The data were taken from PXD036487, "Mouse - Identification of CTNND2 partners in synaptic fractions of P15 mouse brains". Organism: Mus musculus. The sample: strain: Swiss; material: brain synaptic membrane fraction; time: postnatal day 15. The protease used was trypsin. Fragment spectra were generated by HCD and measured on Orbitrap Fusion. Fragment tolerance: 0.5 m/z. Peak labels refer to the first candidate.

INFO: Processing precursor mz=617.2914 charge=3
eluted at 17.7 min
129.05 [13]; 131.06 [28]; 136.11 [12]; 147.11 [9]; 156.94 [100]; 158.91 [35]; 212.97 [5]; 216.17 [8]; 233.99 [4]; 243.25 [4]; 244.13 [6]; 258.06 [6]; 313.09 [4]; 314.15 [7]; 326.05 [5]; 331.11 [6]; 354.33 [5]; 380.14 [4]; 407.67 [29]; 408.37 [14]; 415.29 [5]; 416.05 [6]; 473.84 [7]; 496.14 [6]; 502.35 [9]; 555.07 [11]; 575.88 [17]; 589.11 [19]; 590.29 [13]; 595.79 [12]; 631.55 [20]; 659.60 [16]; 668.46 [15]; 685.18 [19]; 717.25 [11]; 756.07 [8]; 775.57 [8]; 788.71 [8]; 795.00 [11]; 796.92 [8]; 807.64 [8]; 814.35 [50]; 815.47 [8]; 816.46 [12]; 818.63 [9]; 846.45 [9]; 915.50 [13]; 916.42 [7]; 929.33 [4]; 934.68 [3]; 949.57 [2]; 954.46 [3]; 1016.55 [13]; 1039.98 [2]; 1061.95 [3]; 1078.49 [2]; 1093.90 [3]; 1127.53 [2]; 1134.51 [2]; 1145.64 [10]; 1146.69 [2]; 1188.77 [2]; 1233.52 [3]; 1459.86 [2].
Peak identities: y1-H2O = 129.05, a2 = 131.06, y1 = 147.11, b2 = 158.91, y2-NH3 = 258.06, y3-H2O = 314.15, y8 2+ = 407.67, y5 = 589.11, b12 2+ = 595.79, b13 2+ = 631.55, y7 = 717.25, y8 = 814.35, y8 M+1 = 815.47, y16 2+ = 846.45, y9 = 915.50, y9 M+1 = 916.42, y10 = 1016.55, y11-H2O = 1127.53, y11 = 1145.64, y11 M+1 = 1146.69
Suggested sequence: SASQDCIETTPGAQEGKK, confident, 99%
Chemical formula: C74H124N22O31S; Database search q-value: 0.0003; Protein's organism: Mus musculus